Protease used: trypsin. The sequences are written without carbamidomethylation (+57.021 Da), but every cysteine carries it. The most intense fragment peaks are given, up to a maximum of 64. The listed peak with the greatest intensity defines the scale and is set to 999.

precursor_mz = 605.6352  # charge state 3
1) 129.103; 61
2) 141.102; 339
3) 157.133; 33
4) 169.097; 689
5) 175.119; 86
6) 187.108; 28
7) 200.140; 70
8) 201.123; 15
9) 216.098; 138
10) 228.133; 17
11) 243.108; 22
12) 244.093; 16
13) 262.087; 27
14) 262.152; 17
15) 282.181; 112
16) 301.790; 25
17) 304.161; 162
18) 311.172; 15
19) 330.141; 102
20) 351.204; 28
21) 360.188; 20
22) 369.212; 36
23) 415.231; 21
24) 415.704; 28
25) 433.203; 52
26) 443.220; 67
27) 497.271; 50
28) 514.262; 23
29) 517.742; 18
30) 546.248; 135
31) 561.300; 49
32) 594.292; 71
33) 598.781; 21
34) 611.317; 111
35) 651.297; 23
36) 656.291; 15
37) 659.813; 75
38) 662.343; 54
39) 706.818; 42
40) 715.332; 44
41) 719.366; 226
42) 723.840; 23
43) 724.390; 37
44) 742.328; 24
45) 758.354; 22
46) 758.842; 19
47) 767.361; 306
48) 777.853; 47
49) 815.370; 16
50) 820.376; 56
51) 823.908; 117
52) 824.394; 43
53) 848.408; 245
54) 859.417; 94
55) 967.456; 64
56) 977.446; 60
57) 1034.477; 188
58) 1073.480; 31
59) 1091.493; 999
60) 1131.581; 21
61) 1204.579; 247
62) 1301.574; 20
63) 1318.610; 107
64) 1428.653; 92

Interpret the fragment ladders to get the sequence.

The precursor, m/z 605.6352 with charge state 3+, has neutral mass 1813.884 Da.

y series, reading in from the C-terminus, initial value water plus a proton (19.018):
y1 175.119: +156.101 = R
y2 304.161: +129.042 = E
y3 433.203: +129.042 = E
y4 561.300: +128.097 = K
y5 662.343: +101.043 = T
y6 719.366: +57.023 = G
y7 848.408: +129.042 = E
y8 977.446: +129.038 = E
y9 1034.477: +57.031 = G
y10 1091.493: +57.016 = G
y11 1204.579: +113.086 = L/I
y12 1318.610: +114.031 = N
Intact peptide (MH+) less the final y ion: 496.28 = an open gap

b ladder, starting at 1.007 for a proton, read from the N-terminus:
b2 169.097: +168.090 = a gap (could be A + P, in either order)
b3 282.181: +113.084 = L/I
b4 369.212: +87.031 = S
b5 497.271: +128.059 = Q
b6 611.317: +114.046 = N
b7 724.390: +113.073 = L/I

From these steps alone: <gap 168.090>LSQNLGGEEGTKEER. Leu and Ile weigh the same, so both are written L.

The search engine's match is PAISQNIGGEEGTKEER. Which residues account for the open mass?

PA accounts for the 168.090 gap (calc. 168.090).
Peptide mass: 1813.881 Da (calculated).

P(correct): 99%
Fragment matches: 175.119: y1; 304.161: y2; 433.203: y3; 561.300: y4; 662.343: y5; 719.366: y6; 360.188: y6 2+; 848.408: y7; 977.446: y8; 1034.477: y9; 517.742: y9 2+; 1091.493: y10; 546.248: y10 2+; 1204.579: y11; 1318.610: y12; 659.813: y12 2+; 723.840: y13 2+; 767.361: y14 2+; 823.908: y15 2+; 859.417: y16 2+; 169.097: b2; 282.181: b3; 369.212: b4; 497.271: b5; 611.317: b6; 724.390: b7; 415.704: y7-H2O 2+; 1073.480: y10-H2O; 1301.574: y12-NH3; 651.297: y12-NH3 2+; 1428.653: y13-H2O; 715.332: y13-NH3 2+; 758.354: y14-H2O 2+; 758.842: y14-NH3 2+; 351.204: b4-H2O; 594.292: b6-NH3; 141.102: a2; 200.140: int NI-CO; 201.123: int IS; 216.098: int SQ; 228.133: int NI; 243.108: int QN; 244.093: int GGE; 330.141: int SQN